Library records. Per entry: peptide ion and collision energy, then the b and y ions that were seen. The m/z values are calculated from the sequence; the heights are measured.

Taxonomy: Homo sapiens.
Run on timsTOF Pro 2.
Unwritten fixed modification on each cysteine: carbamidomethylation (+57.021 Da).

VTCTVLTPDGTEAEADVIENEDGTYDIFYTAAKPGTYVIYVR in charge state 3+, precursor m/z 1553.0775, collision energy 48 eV
1449.714 <9999>[y25++] 674.354 <7909>[b6+] 561.270 <5820>[b5+]
1067.588 <4179>[y9+] 669.382 <3581>[y12++] 931.514 <3581>[y16++]
1149.594 <3432>[y20++] 775.402 <2986>[b7+] 1556.761 <1791>[y27++]

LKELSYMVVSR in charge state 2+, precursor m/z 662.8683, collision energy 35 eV
460.288 <9999>[y4+] 954.508 <9706>[y8+] 591.328 <8920>[y5+]
1083.550 <7646>[y9+] 754.392 <6371>[y6+] 371.229 <6078>[b3+]
484.313 <5883>[b4+] 841.424 <5786>[y7+] 1063.586 <5585>[b9+]
361.219 <4707>[y3+] 262.151 <3725>[y2+] 242.186 <3430>[b2+]
1211.645 <3430>[y10+] 865.449 <1274>[b7+] 571.345 <1177>[b5+]
734.408 <1177>[b6+]

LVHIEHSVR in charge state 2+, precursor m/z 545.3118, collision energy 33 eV
463.303 <9999>[b4+] 498.278 <7270>[y4+] 627.321 <4155>[y5+]
740.405 <1428>[y6+] 877.464 <1428>[y7+]

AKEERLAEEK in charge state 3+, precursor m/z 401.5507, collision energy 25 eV
745.420 <9999>[y6+] 502.256 <6850>[y8++] 373.214 <5302>[y6++]
614.326 <4751>[b5+] 566.304 <4253>[y9++] 329.182 <3867>[b3+]
458.225 <3757>[b4+] 528.770 <3259>[b9++] 276.155 <2817>[y2+]
464.248 <2817>[b8++] 364.208 <2541>[b6++] 437.735 <2430>[y7++]
476.235 <2430>[y4+] 874.463 <2044>[y7+] 727.410 <1271>[b6+]
1003.505 <1160>[y8+] 798.447 <552>[b7+]

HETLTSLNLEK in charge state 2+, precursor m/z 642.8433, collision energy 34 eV
1018.578 <9999>[y9+] 267.109 <7616>[b2+] 703.398 <4709>[y6+]
669.320 <3430>[b6+] 481.241 <3313>[b4+] 276.155 <3257>[y2+]
1147.620 <3257>[y10+] 389.239 <3022>[y3+] 503.282 <2907>[y4+]
616.366 <2558>[y5+] 782.404 <2500>[b7+] 896.447 <1628>[b8+]
804.446 <1337>[y7+] 1009.531 <1221>[b9+] 368.156 <872>[b3+]
917.530 <698>[y8+] 582.288 <581>[b5+] 1138.574 <581>[b10+]

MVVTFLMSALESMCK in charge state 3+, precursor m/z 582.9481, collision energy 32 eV
654.259 <9999>[y5+] 925.412 <8261>[y8+] 578.301 <6523>[b5+]
307.143 <5942>[y2+] 1056.452 <5073>[y9+] 525.216 <4638>[y4+]
767.343 <1883>[y6+]

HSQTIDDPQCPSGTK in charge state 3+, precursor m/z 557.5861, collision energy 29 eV
489.267 <9999>[y5+] 437.708 <9599>[y8++] 552.735 <6699>[y10++]
454.204 <5000>[b4+] 682.315 <4499>[b6+] 797.342 <3999>[b7+]
777.356 <3501>[y7+] 649.297 <2900>[y6+] 325.152 <2700>[y6++]
1022.454 <2400>[b9+] 495.221 <1200>[y9++] 305.182 <1000>[y3+]
567.289 <1000>[b5+] 1182.484 <1000>[b10+]

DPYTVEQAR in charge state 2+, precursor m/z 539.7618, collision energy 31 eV
703.373 <9999>[y6+] 602.326 <5000>[y5+] 477.198 <4401>[b4+]
374.215 <3581>[y3+] 503.257 <1791>[y4+] 866.437 <1791>[y7+]

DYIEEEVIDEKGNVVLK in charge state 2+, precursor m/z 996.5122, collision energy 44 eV
521.224 <9999>[b4+] 991.462 <8686>[b8+] 779.309 <8525>[b6+]
757.493 <4753>[y7+] 1471.800 <3606>[y13+] 1001.563 <3442>[y9+]
1342.758 <2131>[y12+] 1114.647 <1803>[y10+]

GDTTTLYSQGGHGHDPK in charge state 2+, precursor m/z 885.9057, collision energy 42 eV
553.273 <9999>[y5+] 1019.465 <6249>[y10+] 244.166 <3750>[y2+]
747.353 <3374>[y7+] 589.283 <3249>[b6+] 1527.646 <3249>[b15+]
375.151 <2876>[b4+] 690.332 <1374>[y6+]

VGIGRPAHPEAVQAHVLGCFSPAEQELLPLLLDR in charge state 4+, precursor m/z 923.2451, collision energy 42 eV
726.451 <9999>[y6+] 420.271 <4455>[y7++] 605.364 <3960>[y10++]
1081.662 <3713>[y9+] 810.442 <3564>[b16++] 1036.048 <3564>[y18++]
592.830 <3415>[b12++] 692.378 <3366>[b14++] 1154.112 <3169>[y20++]
363.729 <3069>[y6++] 1482.761 <3069>[b28++] 656.860 <2971>[b13++]
629.398 <2722>[y5+] 839.535 <2624>[y7+] 788.453 <2475>[b8+]
952.619 <2376>[y8+] 1092.560 <2376>[b21++] 1014.548 <2326>[b10+]
1241.126 <2278>[b24++] 760.908 <2129>[b15++] 866.984 <1881>[b17++]
1209.720 <1782>[y10+] 403.230 <1732>[y3+] 1176.605 <1732>[b23++]
516.314 <1683>[y4+] 1305.156 <1534>[b25++] 1506.853 <1337>[y13+]
1619.876 <1286>[b16+] 1369.677 <1139>[b26++] 753.930 <1039>[y13++]
543.296 <594>[b11++] 1383.749 <544>[b14+] 1426.219 <544>[b27++]
895.495 <495>[b18++] 975.510 <495>[b19++] 1049.044 <495>[b20++]

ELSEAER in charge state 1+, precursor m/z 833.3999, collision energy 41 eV
243.134 <9999>[b2+] 591.273 <6664>[y5+] 530.246 <5395>[b5+]
304.162 <4284>[y2+] 504.241 <4284>[y4+] 704.357 <3174>[y6+]